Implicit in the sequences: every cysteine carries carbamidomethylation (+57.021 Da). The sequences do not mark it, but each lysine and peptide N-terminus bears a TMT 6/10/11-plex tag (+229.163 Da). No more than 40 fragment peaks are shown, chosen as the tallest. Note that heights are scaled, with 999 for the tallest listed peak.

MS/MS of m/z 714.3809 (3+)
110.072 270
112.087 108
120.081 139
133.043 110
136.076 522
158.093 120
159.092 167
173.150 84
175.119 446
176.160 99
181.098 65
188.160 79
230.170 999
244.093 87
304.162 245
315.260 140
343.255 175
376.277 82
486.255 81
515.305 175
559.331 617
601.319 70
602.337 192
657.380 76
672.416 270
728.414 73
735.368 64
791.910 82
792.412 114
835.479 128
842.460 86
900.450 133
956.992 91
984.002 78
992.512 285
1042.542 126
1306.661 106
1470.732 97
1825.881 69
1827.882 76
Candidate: LTDIYCENLKEER
Est. probability: 99%
Modified residues: only the fixed ones
Elemental formula: C87[13C]8H155N21[15N]2O30S
Matched intensity: 62%
Backbone bonds with an ion: 6 of 12
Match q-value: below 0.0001
From protein: Small ribosomal subunit protein uS15m (bonsai, Q8WTC1)
Taxon: Drosophila melanogaster
Precursor neutral mass: 2140.121 Da
Matched peaks: whole tag = 230.17, b3 = 559.33, Y immonium = 136.08, y1 = 175.12, b4 = 672.42, y2 = 304.16, b1 = 343.26, a1 = 315.26, b5 = 835.48, y1-NH3 = 158.09, y10++ 13C = 792.41, C(cam) immonium = 133.04, R-NH3 immonium = 112.09, y8 = 1306.66, EN internal = 244.09, y10++ = 791.91, y9++ = 735.37

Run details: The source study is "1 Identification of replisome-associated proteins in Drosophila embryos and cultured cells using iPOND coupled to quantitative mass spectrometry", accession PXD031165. Derived from Drosophila melanogaster. The sample: extract: iPOND streptavidin pull-down of EdU-labelled nascent chromatin; multiplexed conditions: EdU pulse and thymidine chase replicates. Proteolytic enzyme: trypsin. For these spectra the fragmentation method was HCD.